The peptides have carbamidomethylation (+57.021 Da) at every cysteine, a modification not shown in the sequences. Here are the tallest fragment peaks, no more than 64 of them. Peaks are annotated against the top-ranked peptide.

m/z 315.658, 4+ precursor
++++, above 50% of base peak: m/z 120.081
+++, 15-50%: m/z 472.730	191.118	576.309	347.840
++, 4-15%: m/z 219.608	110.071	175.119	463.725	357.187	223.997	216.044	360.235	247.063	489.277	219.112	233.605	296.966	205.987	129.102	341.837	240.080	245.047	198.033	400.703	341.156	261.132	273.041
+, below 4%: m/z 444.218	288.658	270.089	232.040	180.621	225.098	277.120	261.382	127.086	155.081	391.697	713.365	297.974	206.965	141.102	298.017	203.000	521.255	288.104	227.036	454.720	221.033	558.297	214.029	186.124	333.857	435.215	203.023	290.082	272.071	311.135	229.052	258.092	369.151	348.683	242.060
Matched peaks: 175.12: y1 +R, 360.24: y3 +GK, 180.62: y3 2+, 489.28: y4 +E, 576.31: y5 +S, 288.66: y5 2+, 713.37: y6 +H, 357.19: y6 2+, 400.70: y7 2+ +S, 444.22: y8 2+ +S, 472.73: y9 2+ +G, 521.26: y10 2+ +P, 347.84: y10 3+, 261.13: y10 4+, 219.11: b2 +FA, 558.30: y5-H2O, 391.70: y7-H2O 2+, 435.22: y8-H2O 2+, 463.73: y9-H2O 2+, 191.12: a2, 127.09: internal PG-CO, 155.08: internal PG, 186.12: internal GK, 225.10: internal SH, 369.15: internal GSSH, 110.07: Imm-H, 120.08: Imm-F, 261.38: y10 4+ M+1
Candidate sequences:
1. FAPGSSHSEGKR, confident, 99%
Elemental formula: C53H82N18O18; Matched intensity: 68%; Bond coverage: 9 of 11; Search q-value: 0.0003

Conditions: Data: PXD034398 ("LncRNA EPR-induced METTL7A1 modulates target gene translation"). The sample is from Mus musculus. Enzymatic digestion was performed using trypsin. The instrument in this experiment was Q Exactive.